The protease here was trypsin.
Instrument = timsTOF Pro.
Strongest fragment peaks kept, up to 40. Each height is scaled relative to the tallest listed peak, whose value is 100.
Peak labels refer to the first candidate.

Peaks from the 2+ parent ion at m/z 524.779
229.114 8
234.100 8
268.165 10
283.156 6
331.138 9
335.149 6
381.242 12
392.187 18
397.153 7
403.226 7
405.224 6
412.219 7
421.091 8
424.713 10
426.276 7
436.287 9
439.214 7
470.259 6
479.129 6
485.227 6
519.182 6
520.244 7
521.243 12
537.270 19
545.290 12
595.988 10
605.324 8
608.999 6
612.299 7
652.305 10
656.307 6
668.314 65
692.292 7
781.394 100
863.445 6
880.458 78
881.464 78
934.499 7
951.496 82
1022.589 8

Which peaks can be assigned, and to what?
537.270 -> y4+; 668.314 -> y5+; 781.394 -> y6+; 880.458 -> y7+; 951.496 -> y8+; 268.165 -> b3+; 381.242 -> b4+; 392.187 -> y3-NH3+; 520.244 -> y4-NH3+; 863.445 -> y7-NH3+; 331.138 -> int(MQA); 881.464 -> y7+ iso1

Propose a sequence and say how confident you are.
- PAVLMQAYR (very high)

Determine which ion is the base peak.
The signal at m/z 781.394 corresponds to y6+, namely the last 6 residues (LMQAYR), charge 1+.

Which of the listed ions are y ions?
y4, y5, y6, y7 and y8.